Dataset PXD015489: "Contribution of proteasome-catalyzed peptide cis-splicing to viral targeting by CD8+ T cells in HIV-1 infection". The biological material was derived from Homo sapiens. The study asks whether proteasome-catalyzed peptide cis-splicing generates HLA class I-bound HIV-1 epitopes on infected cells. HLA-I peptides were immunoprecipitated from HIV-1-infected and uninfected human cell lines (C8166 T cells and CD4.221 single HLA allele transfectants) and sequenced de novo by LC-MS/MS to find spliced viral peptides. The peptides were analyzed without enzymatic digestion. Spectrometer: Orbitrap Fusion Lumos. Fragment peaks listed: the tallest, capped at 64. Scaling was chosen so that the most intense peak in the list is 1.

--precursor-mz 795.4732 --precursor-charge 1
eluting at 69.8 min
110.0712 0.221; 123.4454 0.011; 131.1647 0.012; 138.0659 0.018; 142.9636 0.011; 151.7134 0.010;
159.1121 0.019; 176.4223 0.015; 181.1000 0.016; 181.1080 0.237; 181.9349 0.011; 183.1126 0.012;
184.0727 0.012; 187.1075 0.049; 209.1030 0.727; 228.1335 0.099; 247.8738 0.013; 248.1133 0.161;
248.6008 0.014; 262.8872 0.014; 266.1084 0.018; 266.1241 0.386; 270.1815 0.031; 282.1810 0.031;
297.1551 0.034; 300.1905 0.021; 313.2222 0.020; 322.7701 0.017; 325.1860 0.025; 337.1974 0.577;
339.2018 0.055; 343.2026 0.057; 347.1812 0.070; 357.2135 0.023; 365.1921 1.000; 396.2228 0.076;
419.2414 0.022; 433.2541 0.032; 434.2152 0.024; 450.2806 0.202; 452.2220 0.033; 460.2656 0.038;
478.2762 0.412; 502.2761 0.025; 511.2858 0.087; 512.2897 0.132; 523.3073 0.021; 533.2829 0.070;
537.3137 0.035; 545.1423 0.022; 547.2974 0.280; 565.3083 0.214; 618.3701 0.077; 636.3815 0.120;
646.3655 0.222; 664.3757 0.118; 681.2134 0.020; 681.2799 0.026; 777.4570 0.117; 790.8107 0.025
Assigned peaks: b2 +HA = 209.1030; b3 +G = 266.1241; b4 +V = 365.1921; b5 +I = 478.2762; b6 +S = 565.3083; b7 +V = 664.3757; y3-H2O = 300.1905; b4-H2O = 347.1812; b5-H2O = 460.2656; b6-H2O = 547.2974; b7-H2O = 646.3655; a2 = 181.1080; a4 = 337.1974; a5 = 450.2806; a6 = 537.3137; a7 = 636.3815; parent-H2O = 777.4570; internal SV-CO = 159.1121; internal SV = 187.1075; internal AGV = 228.1335; internal GVI = 270.1815; internal GVIS = 357.2135; immonium H = 110.0712
Match: HAGVISVL, 0.99
Modifications: none; Formula: C36H62N10O10; Monoisotopic mass: 794.4650 Da; Mass error: +1.1 ppm; Share of listed intensity explained: 80%; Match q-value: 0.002; Species: Homo sapiens; Observed mass: 794.466 Da; Order not shown by the fragments: H1-A2